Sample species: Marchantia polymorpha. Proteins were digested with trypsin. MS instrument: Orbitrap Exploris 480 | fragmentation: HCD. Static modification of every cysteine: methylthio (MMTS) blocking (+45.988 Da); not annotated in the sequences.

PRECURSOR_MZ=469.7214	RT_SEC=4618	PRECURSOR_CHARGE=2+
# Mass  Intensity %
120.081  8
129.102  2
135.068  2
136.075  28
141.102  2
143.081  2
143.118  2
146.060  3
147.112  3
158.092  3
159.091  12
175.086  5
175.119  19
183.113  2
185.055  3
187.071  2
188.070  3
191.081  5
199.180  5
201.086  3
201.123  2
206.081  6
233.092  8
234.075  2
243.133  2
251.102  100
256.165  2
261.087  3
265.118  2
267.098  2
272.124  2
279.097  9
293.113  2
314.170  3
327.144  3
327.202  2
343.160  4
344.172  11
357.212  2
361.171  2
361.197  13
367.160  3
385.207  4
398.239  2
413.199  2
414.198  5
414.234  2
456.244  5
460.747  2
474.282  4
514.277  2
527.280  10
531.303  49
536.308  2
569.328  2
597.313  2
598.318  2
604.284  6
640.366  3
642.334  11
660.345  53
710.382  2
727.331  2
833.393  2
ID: DYEGIWR
Conf.: 99%
Modified residues: none
Elemental formula: C43H59N11O13
Precursor error: -1.2 ppm
Cleavages seen: 5 of 6
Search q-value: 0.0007
Matched peaks: 175.119 (y1); 361.197 (y2); 474.282 (y3); 531.303 (y4); 660.345 (y5); 279.097 (b2); 158.092 (y1-17); 344.172 (y2-17); 514.277 (y4-17); 642.334 (y5-18); 261.087 (b2-18); 251.102 (a2); 187.071 (EG internal); 265.118 (YE-28 internal); 293.113 (YE internal); 136.075 (Imm-Y); 159.091 (Imm-W)